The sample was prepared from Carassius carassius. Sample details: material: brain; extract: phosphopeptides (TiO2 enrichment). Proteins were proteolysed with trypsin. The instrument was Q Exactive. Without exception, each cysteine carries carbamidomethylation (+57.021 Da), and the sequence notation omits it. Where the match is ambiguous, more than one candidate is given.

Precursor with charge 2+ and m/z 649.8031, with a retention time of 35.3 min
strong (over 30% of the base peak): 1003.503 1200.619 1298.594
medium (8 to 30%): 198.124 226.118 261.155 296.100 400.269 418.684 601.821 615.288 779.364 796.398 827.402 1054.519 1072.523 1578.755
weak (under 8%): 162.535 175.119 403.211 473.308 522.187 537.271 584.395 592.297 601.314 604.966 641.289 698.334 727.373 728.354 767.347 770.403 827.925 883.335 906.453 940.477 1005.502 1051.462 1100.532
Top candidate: KS[Phospho]PGNMMVINK - secure, 99%
Modified residues: phosphorylation on S2 | Intensity explained: 38% | Cleavages seen: 4 of 10 | Residues the ladder does not order: K1-S2, G4-M7, V8-I9, N10-K11
Peaks accounted for: 198.124 b2-H3PO4; 261.155 y2; 296.100 b2; 473.308 y4; 641.289 parent-NH3 2+; 906.453 y8; 940.477 b9-H3PO4; 1003.503 y9; 1054.519 b10-H3PO4; 1072.523 y10-H3PO4; 1298.594 parent